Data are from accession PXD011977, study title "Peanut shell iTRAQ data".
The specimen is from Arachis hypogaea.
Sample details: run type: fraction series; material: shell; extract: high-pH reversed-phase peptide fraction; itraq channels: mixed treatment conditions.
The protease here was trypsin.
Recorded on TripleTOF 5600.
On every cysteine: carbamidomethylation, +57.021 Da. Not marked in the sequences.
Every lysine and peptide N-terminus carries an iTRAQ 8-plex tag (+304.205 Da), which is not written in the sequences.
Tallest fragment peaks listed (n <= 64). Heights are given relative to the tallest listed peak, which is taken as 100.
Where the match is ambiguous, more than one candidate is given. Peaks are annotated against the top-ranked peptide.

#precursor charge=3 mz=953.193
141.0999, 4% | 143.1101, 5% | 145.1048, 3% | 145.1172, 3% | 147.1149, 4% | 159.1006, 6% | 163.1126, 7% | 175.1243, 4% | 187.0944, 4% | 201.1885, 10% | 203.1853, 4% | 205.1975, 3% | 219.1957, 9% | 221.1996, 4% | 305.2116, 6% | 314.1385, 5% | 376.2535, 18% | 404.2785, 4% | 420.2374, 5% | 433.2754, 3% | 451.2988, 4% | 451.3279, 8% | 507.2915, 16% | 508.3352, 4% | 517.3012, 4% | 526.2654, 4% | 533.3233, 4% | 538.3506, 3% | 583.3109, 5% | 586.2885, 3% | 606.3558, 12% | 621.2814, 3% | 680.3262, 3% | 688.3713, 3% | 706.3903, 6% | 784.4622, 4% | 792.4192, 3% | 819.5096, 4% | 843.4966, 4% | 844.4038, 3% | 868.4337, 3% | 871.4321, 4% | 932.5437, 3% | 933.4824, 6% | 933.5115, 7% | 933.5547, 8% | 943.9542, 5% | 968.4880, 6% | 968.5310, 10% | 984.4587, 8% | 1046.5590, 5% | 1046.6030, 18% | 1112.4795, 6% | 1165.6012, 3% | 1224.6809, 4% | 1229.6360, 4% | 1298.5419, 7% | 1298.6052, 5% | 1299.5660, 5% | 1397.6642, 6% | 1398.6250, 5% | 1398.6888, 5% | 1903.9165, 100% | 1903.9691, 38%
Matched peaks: {"508.3352": "y2", "784.4622": "y4", "968.5310": "y6", "1229.6360": "y8", "376.2535": "b1", "433.2754": "b2", "706.3903": "b5", "1046.6030": "b8", "305.2116": "cleaved tag"}
Proposed sequence: AGATTLNIPDTVGINM[Oxidation]PSEFGK
Estimated probability: 90%
PTMs: oxidation on M16; Elemental formula: C111[13C]14H205N31[15N]2O40S; Monoisotopic mass: 2856.5153 Da; Intensity explained: 15%; Bond coverage: 8 of 21; Neutral mass: 2856.557 Da